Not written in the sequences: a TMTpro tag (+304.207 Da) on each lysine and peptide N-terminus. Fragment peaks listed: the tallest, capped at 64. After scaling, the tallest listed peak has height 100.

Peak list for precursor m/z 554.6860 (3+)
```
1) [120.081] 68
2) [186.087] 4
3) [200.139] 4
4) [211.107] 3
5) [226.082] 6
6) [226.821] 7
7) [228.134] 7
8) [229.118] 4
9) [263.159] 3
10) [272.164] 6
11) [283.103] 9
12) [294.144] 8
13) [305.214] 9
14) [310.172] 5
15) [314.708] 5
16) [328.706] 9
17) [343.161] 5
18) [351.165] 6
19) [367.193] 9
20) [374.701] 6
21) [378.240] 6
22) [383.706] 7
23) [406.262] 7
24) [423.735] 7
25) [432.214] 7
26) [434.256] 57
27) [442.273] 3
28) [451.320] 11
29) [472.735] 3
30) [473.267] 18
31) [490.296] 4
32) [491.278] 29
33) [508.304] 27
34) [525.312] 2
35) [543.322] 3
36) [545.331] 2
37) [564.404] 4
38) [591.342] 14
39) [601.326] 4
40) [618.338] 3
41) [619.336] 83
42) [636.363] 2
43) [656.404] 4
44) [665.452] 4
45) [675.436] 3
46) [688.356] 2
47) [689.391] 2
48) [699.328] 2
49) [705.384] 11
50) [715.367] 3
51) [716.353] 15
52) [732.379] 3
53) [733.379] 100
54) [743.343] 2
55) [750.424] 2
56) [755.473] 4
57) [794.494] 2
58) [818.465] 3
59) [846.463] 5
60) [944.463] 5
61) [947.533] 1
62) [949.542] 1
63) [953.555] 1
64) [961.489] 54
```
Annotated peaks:
y1 451.320
y2 564.404
y3 665.452
y4 794.494
b1 442.273
b2 543.322
b2++ 272.164
b3 656.404
b3++ 328.706
b4 755.473
b4++ 378.240
b2-H2O 525.312
b2-H2O++ 263.159
b6-H2O++ 490.296
whole tag 305.214
Ranked matches:
#1 HTLVLETIK (0.90)
Modified residues: only the fixed ones
Formula: C64[13C]14H134N14[15N]4O20
Calculated mass: 1661.0373 Da
Precursor error: -0.7 ppm
Matched intensity: 10%
Taxon: Bdellovibrio bacteriovorus
Residues the ladder does not order: none

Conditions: The sample is from Bdellovibrio bacteriovorus HD100. Experimental condition: strain: HD100 and K-12 MG1655; material: cell pellet; genotype: wild type; medium: Ca/HEPES buffer. The sample was digested using trypsin. Source instrument: Orbitrap Fusion Lumos.